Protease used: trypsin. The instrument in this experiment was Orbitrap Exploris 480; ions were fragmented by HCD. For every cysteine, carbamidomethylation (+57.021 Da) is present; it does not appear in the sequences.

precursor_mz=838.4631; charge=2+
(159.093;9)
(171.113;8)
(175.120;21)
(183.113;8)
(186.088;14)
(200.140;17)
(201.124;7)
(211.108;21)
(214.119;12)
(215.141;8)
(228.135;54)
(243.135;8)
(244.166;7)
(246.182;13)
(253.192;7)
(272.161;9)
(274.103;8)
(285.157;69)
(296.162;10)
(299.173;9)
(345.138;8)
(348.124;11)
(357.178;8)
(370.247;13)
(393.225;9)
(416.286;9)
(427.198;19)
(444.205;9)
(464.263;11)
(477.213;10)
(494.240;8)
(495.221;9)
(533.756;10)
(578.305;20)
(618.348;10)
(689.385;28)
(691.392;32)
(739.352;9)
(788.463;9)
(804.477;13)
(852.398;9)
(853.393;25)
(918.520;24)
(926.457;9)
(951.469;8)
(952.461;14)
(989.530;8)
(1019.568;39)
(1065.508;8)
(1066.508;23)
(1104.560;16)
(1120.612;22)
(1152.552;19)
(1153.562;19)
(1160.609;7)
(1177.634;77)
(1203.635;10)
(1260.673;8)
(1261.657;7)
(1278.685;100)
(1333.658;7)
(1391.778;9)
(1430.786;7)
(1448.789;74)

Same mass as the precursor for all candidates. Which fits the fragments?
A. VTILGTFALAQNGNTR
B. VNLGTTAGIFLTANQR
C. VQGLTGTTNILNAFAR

C, sequence VQGLTGTTNILNAFAR.

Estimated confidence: 99%
Annotated peaks:
175.120,y1
393.225,y3
464.263,y4
578.305,y5
691.392,y6
804.477,y7
918.520,y8
1019.568,y9
1120.612,y10
1177.634,y11
1278.685,y12
1391.778,y13
1448.789,y14
228.135,b2
285.157,b3
1160.609,y11-NH3
1260.673,y12-H2O
1261.657,y12-NH3
211.108,b2-NH3
200.140,a2
171.113,GL internal
186.088,QG internal
215.141,LT internal
272.161,GLT internal
299.173,QGL internal